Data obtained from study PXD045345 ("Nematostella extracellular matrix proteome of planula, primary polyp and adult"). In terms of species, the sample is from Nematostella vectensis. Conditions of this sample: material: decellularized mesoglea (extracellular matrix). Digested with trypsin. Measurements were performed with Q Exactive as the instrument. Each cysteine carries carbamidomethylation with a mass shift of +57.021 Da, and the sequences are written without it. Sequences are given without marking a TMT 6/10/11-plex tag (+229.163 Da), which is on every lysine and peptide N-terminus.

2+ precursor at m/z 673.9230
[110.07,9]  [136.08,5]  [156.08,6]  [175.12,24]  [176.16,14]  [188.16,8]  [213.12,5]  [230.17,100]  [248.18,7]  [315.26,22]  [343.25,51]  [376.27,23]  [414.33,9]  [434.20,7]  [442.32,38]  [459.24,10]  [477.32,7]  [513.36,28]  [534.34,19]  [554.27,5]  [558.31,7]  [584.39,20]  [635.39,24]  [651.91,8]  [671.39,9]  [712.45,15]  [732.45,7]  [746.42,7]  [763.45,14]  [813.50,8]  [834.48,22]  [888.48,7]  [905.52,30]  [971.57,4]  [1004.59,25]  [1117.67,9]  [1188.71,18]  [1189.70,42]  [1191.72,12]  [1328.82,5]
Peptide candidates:
1) LVAAQTGTK (high)
Elemental formula: C54[13C]8H109N13[15N]2O17
Matched intensity: 68%
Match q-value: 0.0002
Source protein: Ubiquitin-like protein 5 (NEMVEDRAFT_v1g245843, A7SKC2)
Position in protein: 30-38
Organism: Nematostella vectensis
Precursor neutral mass: 1345.831 Da
Stretches of unproven order: none
What each peak is:
intact tag 230.17
a1 315.26
b1 343.25
y1 376.27
a2 414.33
b2 442.32
y2 477.32
b3 513.36
y3 534.34
b4 584.39
y4 635.39
b5 712.45
y5-17 746.42
y5 763.45
b6 813.50
y6 834.48
y7 905.52
b8 971.57
y8 1004.59